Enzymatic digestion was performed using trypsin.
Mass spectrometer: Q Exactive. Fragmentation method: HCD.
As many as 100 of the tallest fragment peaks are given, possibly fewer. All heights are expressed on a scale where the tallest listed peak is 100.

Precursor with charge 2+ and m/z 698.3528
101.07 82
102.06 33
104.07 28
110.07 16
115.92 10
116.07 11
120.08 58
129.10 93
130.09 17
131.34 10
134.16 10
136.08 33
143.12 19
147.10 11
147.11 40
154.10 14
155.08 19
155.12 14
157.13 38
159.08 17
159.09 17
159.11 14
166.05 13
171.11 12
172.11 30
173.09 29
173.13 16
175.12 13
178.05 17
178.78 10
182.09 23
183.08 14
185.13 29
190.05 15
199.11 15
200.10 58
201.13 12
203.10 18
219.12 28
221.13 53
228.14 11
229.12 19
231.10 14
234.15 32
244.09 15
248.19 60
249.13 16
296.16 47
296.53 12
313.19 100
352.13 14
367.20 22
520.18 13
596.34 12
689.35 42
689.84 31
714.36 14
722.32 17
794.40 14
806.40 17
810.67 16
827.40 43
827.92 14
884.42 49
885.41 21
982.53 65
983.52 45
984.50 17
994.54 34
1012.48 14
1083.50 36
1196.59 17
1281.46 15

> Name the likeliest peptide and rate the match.
1. QALAQC[Carbamidomethyl]EFTLSK - very high, 99%

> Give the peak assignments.
b3 313.19; y1-H2O 129.10; a1 101.07; imm F 120.08; b2 200.10; y7 884.42; b3-NH3 296.16; parent-H2O^2+ 689.35; y1 147.11; y9 1083.50; imm E 102.06; y2 234.15; parent-NH3^2+ 689.84; a2 172.11; b2-H2O 182.09; b4-NH3 367.20; y10 1196.59; y1-NH3 130.09; y8 1012.48; b2-NH3 183.08

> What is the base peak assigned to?
The ion observed at m/z 313.19 is b3. It represents the first 3 residues (QAL), charge 1+.